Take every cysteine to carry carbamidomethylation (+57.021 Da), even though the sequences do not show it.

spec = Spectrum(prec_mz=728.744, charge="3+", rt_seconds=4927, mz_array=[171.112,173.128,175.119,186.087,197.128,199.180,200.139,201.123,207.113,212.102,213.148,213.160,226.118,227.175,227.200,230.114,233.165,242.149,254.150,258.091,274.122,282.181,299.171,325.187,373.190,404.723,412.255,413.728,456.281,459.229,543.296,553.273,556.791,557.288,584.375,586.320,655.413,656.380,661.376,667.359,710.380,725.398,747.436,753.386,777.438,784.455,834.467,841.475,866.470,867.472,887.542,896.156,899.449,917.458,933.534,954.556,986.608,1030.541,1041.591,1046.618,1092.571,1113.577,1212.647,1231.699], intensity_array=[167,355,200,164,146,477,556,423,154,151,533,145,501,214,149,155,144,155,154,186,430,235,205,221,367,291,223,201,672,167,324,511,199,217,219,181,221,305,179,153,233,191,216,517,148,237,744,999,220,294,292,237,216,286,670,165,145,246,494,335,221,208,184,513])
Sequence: LCVLGLCTLISLGEAKPQVL, probability 99%
Mods: only the fixed ones; Formula: C97H170N24O28S2; Calculated monoisotopic mass: 2183.2058 Da; Explained intensity: 31%; Cleavages seen: 13 of 19; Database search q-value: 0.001; Neutral mass: 2183.210 Da; Termini: one end was not made by the enzyme
Assigned peaks: y_4 = 456.28; y_5 = 584.38; y_6 = 655.41; y_7 = 784.46; y_8 = 841.48; y_9 = 954.56; y_10 = 1041.59; b_2 = 274.12; b_3 = 373.19; b_5 = 543.30; b_6 = 656.38; b_8 = 917.46; b_9 = 1030.54; y_2-H2O = 213.16; b_8-H2O = 899.45; b_11-H2O = 1212.65; internal-PQV = 325.19

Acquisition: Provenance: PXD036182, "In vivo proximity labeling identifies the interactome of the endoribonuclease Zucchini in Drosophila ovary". The sample comes from Drosophila melanogaster. Digested with trypsin. For these measurements the instrument was Orbitrap Eclipse and fragmentation was done by HCD.